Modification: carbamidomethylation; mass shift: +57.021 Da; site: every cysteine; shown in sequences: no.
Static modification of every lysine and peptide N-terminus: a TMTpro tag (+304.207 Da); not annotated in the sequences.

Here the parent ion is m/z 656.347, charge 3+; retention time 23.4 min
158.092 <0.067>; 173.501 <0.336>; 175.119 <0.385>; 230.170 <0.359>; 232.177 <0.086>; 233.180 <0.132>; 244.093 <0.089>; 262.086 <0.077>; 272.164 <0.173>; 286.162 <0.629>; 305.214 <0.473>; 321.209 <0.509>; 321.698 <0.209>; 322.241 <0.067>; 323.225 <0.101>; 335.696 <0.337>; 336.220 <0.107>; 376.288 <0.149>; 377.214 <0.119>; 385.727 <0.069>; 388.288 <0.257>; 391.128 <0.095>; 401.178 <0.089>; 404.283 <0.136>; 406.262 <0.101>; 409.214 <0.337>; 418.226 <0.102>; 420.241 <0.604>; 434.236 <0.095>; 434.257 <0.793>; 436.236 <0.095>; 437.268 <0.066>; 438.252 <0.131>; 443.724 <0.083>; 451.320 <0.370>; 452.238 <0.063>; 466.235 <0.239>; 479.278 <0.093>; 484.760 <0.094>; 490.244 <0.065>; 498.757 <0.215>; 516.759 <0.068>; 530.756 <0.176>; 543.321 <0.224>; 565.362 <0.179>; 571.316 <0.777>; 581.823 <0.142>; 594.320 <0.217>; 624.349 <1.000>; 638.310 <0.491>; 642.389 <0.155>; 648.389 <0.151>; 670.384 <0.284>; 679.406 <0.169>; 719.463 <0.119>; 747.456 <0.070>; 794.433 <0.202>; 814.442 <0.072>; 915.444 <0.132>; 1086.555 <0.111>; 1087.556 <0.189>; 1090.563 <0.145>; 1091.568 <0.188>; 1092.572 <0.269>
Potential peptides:
1) EHVM(+15.99)NEIDNNK - probable
PTMs: oxidation on M4; Intensity explained: 39%; Bonds covered: 10 of 10; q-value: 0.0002
Identified fragments:
b2(2+) 286.162
whole tag 305.214
b3(2+) 335.696
internal M(+15.99)NE 391.128
a1 406.262
b4(2+) 409.214
b1 434.257
y1 451.320
b5(2+) 466.235
b6(2+) 530.756
a2 543.321
y2 565.362
b2 571.316
a3 642.389
b3 670.384
y3 679.406
y4 794.433

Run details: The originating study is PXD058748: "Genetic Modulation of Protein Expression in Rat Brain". Biological source: Rattus norvegicus. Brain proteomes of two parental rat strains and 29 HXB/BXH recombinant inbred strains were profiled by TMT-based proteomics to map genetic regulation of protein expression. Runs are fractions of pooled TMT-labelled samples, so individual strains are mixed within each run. Conditions of this sample: material: whole brain. Digestion protease: trypsin. These are HCD spectra acquired on Orbitrap Fusion.